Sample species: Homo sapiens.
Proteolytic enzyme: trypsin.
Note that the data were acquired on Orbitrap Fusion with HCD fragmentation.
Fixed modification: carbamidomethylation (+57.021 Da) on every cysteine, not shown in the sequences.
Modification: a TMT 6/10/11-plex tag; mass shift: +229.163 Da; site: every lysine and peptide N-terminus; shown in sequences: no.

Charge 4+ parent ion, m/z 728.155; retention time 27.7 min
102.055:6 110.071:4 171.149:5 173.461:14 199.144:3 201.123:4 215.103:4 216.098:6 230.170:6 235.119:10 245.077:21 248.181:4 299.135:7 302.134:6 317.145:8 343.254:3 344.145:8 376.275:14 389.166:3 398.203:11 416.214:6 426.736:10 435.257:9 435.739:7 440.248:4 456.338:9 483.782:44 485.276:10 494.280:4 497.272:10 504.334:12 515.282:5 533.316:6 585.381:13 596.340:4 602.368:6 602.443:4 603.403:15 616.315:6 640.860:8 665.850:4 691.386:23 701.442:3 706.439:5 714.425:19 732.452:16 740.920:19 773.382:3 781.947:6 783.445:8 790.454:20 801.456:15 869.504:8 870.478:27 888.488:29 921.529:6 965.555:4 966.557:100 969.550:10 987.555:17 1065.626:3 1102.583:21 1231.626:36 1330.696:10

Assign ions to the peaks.
376.275 [y1], 504.334 [y2], 603.403 [y3], 732.452 [y4], 869.504 [y5], 435.257 [y5++], 966.557 [y6], 483.782 [y6++], 1065.626 [y7], 533.316 [y7++], 640.860 [y9++], 691.386 [y10++], 740.920 [y11++], 494.280 [y11+++], 790.454 [y12++], 343.254 [b1], 456.338 [b2], 585.381 [b3], 714.425 [b4], 801.456 [b5], 888.488 [b6], 987.555 [b7], 1102.583 [b8], 1231.626 [b9], 1330.696 [b10], 781.947 [y12-NH3++], 783.445 [b5-H2O], 870.478 [b6-H2O], 969.550 [b7-H2O], 171.149 [internal VV-CO], 199.144 [internal VV], 201.123 [internal VT], 215.103 [internal VD], 216.098 [internal TN], 235.119 [internal PH], 245.077 [internal DE], 299.135 [internal TNT-H2O], 302.134 [internal SVD], 317.145 [internal TNT], 344.145 [internal VDE], 389.166 [internal SSVD], 416.214 [internal VTNT], 102.055 [imm(E)], 110.071 [imm(H)], 230.170 [intact tag]

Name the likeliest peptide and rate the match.
LIEESSVDEVVVTNTVPHEVQK - 0.99

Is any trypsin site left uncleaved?
No missed sites.

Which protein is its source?
Phosphoribosyl pyrophosphate synthase-associated protein 1 (PRPSAP1, Q14558), residues 296 to 317.

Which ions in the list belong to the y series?
y1, y2, y3, y4, y5, y6, y7, y9, y10, y11 and y12.